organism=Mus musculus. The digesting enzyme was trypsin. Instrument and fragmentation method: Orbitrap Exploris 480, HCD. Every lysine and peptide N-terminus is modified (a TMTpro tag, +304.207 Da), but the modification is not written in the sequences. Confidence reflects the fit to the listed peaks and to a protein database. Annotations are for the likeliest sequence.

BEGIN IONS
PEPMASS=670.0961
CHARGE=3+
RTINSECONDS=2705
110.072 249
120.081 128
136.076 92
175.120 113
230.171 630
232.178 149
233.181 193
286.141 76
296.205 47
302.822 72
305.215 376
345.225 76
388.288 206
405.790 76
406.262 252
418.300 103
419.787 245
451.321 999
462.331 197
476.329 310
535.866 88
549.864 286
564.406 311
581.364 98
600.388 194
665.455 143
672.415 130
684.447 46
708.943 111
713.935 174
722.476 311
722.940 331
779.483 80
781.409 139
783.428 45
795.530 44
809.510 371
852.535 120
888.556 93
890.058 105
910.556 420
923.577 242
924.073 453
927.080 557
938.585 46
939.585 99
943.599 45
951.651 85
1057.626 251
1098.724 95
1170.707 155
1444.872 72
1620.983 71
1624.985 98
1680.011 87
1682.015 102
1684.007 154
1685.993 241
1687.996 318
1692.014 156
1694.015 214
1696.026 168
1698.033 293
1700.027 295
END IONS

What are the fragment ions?
451.321 [y1 +K], 564.406 [y2 +I], 665.455 [y3 +T], 722.476 [y4 +G], 809.510 [y5 +S], 910.556 [y6 +T], 1057.626 [y7 +F], 1170.707 [y8 +L], 406.262 [b1 +T], 419.787 [b2(2+) +K], 951.651 [b3 +L], 476.329 [b3(2+)], 1098.724 [b4 +F], 549.864 [b4(2+)], 600.388 [b5(2+) +T], 672.415 [b7(2+) +SG], 1444.872 [b8 +T], 722.940 [b8(2+)], 779.483 [b9(2+) +I], 713.935 [b8-H2O(2+)], 120.081 [Imm-F], 305.215 [whole tag]

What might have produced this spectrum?
TKLFTSGTIK, probability 99%

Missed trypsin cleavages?
Missed sites: 1, after K2.

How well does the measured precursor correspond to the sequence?
Calculated m/z 670.0923 implies an error of +5.7 ppm.